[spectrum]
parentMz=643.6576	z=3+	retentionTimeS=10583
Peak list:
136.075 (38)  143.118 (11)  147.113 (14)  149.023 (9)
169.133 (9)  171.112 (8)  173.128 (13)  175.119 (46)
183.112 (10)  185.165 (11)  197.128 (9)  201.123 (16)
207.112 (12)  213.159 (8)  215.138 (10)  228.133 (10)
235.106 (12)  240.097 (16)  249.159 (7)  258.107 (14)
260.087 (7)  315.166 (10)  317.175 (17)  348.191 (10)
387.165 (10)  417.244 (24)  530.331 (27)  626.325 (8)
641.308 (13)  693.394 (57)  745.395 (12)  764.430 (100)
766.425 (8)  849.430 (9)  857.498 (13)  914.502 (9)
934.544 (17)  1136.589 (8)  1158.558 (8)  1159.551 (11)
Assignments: {"y1 +R": 175.119, "y3 +IE": 417.244, "y4 +I": 530.331, "y5 +Y": 693.394, "y6 +A": 764.430, "y8 +GI": 934.544, "y10 +SD": 1136.589, "b2 +EQ": 258.107, "b2-H2O": 240.097, "b3-H2O": 387.165, "int GI-CO": 143.118, "int GI": 171.112, "int SI-CO": 173.128, "int SI-H2O": 183.112, "int SI": 201.123, "int FS-CO": 207.112, "int FS": 235.106, "int SDG": 260.087, "int IAY": 348.191, "immonium Y": 136.075}
Top candidate: EQFSTSISDGIAYIIER
Estimated confidence: 99%
Molecular formula: C85H133N21O30 | Theoretical neutral mass: 1927.9527 Da | Precursor mass error: -0.9 ppm | Matched intensity: 69% | Observed mass: 1927.951 Da | Residues whose order the peaks leave open: E1-Q2, F3-I7, S8-D9, G10-I11, I15-E16

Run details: Taxon: Schistosoma mansoni. Experimental condition: material: male posterior third (back end); time: adult, 45 days after mouse infection; sex: male. Digestion of the proteins employed trypsin.